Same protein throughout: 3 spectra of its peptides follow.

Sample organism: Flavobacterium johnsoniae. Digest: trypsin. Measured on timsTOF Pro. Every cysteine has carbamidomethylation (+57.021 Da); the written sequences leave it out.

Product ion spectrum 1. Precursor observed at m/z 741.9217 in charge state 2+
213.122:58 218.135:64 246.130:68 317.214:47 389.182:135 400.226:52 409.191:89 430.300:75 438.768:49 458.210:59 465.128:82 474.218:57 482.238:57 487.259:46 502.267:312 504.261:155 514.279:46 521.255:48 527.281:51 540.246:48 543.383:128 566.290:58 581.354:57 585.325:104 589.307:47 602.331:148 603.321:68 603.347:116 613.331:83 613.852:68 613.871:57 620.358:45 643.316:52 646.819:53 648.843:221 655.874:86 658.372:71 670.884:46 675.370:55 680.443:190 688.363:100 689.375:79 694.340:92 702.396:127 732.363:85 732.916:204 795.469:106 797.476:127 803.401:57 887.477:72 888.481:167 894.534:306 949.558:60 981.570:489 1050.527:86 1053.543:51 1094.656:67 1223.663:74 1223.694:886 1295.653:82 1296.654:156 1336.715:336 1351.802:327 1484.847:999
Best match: MKELSVDHLLGIK 99%
Ion assignments:
- y(3), 317.214
- b(3), 389.182
- y(4), 430.300
- y(8)-H2O++, 438.768
- b(4), 502.267
- b(9)++, 527.281
- y(5), 543.383
- b(5), 589.307
- b(11)-H2O++, 603.321
- y(11)-H2O++, 603.347
- y(6), 680.443
- b(6), 688.363
- p-H2O++, 732.916
- y(7), 795.469
- b(7), 803.401
- y(8), 894.534
- y(9), 981.570
- b(9), 1053.543
- y(10), 1094.656
- b(11), 1223.663
- y(11), 1223.694
- b(12), 1336.715
- y(12), 1351.802

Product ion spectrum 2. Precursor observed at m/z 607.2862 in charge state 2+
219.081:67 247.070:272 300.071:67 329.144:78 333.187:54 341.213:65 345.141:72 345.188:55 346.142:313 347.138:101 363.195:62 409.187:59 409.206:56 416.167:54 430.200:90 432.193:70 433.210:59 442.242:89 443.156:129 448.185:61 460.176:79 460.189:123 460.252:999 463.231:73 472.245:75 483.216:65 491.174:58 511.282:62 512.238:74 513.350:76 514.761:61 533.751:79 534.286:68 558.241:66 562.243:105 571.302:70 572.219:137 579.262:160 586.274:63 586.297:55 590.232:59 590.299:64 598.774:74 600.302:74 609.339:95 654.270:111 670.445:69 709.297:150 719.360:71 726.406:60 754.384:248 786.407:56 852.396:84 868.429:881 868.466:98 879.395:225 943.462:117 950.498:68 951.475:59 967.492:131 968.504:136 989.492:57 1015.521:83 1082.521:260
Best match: MDVNFFPSTR 99%
Ion assignments:
- a(2), 219.081
- b(2), 247.070
- int DVN, 329.144
- y(3)-H2O, 345.188
- b(3), 346.142
- y(3), 363.195
- int NFF, 409.187
- a(4), 432.193
- y(4)-H2O, 442.242
- b(4)-NH3, 443.156
- b(4), 460.189
- y(4), 460.252
- b(5)-NH3, 590.232
- y(5)-NH3, 590.299
- p-NH3++, 598.774
- y(6), 754.384
- y(7), 868.429
- y(8), 967.492
- y(8) M+1, 968.504
- y(9), 1082.521

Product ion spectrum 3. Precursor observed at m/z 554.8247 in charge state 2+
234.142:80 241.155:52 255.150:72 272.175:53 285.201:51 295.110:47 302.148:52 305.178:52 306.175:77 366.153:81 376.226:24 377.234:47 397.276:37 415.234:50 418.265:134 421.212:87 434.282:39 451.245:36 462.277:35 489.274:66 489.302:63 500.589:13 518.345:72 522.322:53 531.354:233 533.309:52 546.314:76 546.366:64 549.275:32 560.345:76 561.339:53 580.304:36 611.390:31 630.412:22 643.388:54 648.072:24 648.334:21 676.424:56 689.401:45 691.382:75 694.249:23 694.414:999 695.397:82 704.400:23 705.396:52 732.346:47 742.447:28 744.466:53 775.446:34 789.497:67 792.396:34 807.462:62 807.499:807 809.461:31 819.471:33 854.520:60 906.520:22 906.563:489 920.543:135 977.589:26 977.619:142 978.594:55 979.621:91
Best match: MAVIYLLASK 99%
Ion assignments:
- y(2), 234.142
- b(3), 302.148
- y(3), 305.178
- b(4), 415.234
- y(4), 418.265
- y(9)++, 489.302
- y(5), 531.354
- p-NH3++, 546.314
- b(6), 691.382
- y(6), 694.414
- y(7)-H2O, 789.497
- y(7), 807.499
- y(8), 906.563
- y(9), 977.589

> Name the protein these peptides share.
Aspartate carbamoyltransferase catalytic subunit (pyrB, A5FB79).

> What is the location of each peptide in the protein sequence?
MKELSVDHLLGIK (1-13), MDVNFFPSTR (230-239), MAVIYLLASK (297-306).

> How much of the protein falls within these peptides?
33 of the 308 residues, or 11%.